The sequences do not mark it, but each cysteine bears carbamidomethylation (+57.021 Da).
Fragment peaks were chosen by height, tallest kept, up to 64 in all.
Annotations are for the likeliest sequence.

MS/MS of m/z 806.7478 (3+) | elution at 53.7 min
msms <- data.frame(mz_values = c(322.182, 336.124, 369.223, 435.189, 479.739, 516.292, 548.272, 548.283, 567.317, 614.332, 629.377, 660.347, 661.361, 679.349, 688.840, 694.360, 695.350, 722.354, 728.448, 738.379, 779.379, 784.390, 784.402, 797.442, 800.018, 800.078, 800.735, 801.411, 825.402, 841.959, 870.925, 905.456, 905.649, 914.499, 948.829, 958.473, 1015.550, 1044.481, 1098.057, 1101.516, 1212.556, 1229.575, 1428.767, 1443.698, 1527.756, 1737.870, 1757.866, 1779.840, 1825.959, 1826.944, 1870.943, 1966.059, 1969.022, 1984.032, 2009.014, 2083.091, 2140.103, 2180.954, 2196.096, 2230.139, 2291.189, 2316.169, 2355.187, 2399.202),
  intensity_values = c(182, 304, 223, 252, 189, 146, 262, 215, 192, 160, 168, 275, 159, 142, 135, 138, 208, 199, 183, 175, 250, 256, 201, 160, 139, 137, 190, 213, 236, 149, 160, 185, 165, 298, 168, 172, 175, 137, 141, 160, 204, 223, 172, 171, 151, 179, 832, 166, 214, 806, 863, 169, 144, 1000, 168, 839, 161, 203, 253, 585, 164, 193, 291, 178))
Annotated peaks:
m/z 1984.032: y16
m/z 1870.943: y15
m/z 2083.091: y17
m/z 1757.866: y14
m/z 2230.139: y18
m/z 336.124: b3
m/z 548.272: b5
m/z 435.189: b4
m/z 779.379: y12(2+)
m/z 825.402: y6
m/z 1229.575: y9
m/z 1212.556: y9-NH3
m/z 722.354: y11(2+)
m/z 567.317: y4
m/z 800.735: precursor-H2O(3+)
m/z 1443.698: y11
m/z 870.925: y14-NH3(2+)
m/z 1101.516: y8
m/z 661.361: b6
Matches:
  TSM[Oxidation]VLLSLNTLQEFEEYKEK | 0.99
Intensity explained: 44% | Bonds covered: 11 of 19 | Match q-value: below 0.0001 | Measured neutral mass: 2417.222 Da

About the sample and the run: The biological material was derived from Chryseobacterium nematophagum. Recorded for this sample: material: culture supernatant (secreted proteins); time: overnight culture; extract: TCA precipitation. Digestion was done with trypsin. Spectra were acquired on timsTOF HT.